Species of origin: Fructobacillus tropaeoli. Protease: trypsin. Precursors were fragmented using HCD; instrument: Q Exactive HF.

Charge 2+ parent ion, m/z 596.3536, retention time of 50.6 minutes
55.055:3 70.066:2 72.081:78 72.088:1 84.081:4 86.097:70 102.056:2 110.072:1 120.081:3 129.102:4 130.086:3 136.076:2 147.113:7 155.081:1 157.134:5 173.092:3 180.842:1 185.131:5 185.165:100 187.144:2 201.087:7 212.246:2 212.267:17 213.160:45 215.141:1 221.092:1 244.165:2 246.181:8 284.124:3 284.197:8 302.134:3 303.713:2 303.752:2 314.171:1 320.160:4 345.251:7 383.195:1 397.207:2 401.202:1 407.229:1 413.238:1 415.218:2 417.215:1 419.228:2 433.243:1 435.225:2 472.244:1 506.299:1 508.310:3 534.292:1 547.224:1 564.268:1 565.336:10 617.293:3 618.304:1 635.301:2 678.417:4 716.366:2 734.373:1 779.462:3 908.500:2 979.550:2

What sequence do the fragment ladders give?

The precursor ion at m/z 596.3536 carries charge 2+, so its neutral mass is 1190.693 Da.

Start at 19.018 (water plus a proton) and follow the y series from the C-terminus:
y1 147.113: +128.095 = K
y2 246.181: +99.068 = V
y3 345.251: +99.070 = V
y4 508.310: +163.059 = Y
y5 565.336: +57.026 = G
y6 678.417: +113.081 = L/I
y7 779.462: +101.045 = T
y8 908.500: +129.038 = E
y9 979.550: +71.050 = A
From the final y ion to the whole peptide (MH+): 212.15 = tentatively L/I + V, order unknown

b series, reading in from the N-terminus, initial value a proton (1.007):
b2 213.160: +212.153 = tentatively L/I + V, order unknown
b3 284.197: +71.037 = A
b4 413.238: +129.041 = E

Sequence with mass gaps: {212.153}AETLGYVVK. Leu and Ile weigh the same, so both are written L.

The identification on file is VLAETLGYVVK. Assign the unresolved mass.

Gap 212.153 -> VL (212.152)
The peptide's calculated mass is 1190.691 Da.

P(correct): 99%
Peak identities: 72.081 imm(V); 84.081 imm(K-NH3); 86.097 imm(L/I); 102.056 imm(E); 129.102 y1-H2O; 130.086 y1-NH3; 136.076 imm(Y); 147.113 y1; 173.092 int(AE-CO); 185.165 a2; 187.144 int(TL-CO); 201.087 int(AE); 213.160 b2; 215.141 int(TL); 221.092 int(GY); 246.181 y2; 284.124 int(AET-H2O); 284.197 b3; 302.134 int(AET); 314.171 int(LAE); 320.160 int(GYV); 345.251 y3; 401.202 int(ETLG); 413.238 b4; 415.218 int(LAET); 419.228 int(GYVV); 433.243 int(LGYV); 435.225 int(TLGY); 508.310 y4; 565.336 y5; 678.417 y6; 779.462 y7; 908.500 y8; 979.550 y9